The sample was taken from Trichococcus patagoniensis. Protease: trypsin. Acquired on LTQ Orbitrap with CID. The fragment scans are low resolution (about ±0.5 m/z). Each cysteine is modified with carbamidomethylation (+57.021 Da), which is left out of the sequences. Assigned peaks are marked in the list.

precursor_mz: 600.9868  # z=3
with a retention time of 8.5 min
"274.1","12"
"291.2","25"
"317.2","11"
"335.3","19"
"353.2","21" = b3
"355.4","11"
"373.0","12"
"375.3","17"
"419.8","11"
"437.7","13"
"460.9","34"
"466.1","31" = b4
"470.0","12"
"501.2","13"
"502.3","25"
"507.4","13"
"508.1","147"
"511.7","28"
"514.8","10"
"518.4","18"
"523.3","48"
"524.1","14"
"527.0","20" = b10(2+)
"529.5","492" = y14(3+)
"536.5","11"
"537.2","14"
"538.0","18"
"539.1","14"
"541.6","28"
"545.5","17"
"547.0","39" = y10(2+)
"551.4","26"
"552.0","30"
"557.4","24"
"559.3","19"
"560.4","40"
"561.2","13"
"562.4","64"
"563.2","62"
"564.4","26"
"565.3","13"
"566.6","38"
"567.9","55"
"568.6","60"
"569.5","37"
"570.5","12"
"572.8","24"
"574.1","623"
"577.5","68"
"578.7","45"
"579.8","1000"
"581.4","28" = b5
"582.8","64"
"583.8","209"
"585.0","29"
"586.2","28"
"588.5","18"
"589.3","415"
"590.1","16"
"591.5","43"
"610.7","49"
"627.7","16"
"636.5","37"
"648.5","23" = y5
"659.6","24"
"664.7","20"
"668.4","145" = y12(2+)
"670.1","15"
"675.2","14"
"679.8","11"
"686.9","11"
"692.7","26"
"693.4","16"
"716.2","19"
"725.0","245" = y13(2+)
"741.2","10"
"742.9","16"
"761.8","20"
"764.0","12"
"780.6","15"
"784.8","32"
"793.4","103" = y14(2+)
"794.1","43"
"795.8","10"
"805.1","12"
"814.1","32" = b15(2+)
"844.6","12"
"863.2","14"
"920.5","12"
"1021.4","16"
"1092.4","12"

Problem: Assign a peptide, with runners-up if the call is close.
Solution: {"NTHIDKATGNTM(+15.99)KVVR": "very high, 99%"}

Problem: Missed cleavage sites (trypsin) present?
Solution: 2 skipped, after K6 and K13.

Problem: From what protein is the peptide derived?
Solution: Flotillin (C8U37_10422, A0A2T5INH4), residues 49 to 64.